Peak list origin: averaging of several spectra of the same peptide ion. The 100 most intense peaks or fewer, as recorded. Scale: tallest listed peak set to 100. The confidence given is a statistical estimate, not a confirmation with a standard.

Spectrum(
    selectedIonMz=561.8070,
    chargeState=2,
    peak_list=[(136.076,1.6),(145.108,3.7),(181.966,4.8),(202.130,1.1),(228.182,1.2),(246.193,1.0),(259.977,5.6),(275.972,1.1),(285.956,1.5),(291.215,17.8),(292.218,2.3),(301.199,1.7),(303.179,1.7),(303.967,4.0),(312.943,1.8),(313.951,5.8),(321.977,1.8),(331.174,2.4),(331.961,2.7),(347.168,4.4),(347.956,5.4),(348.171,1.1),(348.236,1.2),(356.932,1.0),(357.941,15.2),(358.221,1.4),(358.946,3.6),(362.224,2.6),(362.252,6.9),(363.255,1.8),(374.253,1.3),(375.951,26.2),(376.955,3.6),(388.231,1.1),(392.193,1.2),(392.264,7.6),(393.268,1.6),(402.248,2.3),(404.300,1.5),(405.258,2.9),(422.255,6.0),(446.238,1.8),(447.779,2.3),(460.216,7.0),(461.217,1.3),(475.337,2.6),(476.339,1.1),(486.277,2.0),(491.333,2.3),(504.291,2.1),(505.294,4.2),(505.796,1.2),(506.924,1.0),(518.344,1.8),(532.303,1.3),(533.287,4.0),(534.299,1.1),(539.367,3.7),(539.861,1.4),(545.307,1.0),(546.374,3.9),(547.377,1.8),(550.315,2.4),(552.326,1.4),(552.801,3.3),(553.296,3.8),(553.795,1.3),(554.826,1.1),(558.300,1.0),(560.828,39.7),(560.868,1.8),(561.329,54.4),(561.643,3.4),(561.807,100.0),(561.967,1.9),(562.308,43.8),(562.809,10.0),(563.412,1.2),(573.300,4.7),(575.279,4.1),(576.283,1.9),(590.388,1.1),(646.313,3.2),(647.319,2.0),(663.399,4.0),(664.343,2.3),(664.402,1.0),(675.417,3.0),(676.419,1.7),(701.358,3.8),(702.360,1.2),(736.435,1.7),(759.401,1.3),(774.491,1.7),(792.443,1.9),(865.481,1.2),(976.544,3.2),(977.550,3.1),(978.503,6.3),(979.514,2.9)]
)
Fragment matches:
y1 +K(+144.10)	291.215
y2 +M	422.255
y3 +Q	550.315
y4 +L	663.399
y5 +E	792.443
b1 +(+144.10)-G	202.130
b2 +E	331.174
b3 +E	460.216
b4 +L	573.300
b5 +Q	701.358
y3-H2O	532.303
y3-NH3	533.287
a2	303.179
a4	545.307
parent-H2O^2	552.801
parent-NH3^2	553.296
parent^2	561.807
whole tag	145.108
y1 iso1	292.218
b3 iso1	461.217
y3-NH3 iso1	534.299
parent-NH3^2 iso1	553.795
parent^2 iso1	562.308
parent^2 iso2	562.809
y4 iso1	664.402
b5 iso1	702.360
Peptide matches:
1. (+144.10)-GEELQMK(+144.10) (99%)
Molecular formula: C42[13C]6H83N11[15N]2O15S; Theoretical neutral mass: 1121.5994 Da; Share of listed intensity explained: 43%; Backbone bonds with an ion: 6 of 6; Order not fixed by the main ion series: none

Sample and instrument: Organism(s): Plasmodium falciparum. Fragmentation was done with HCD.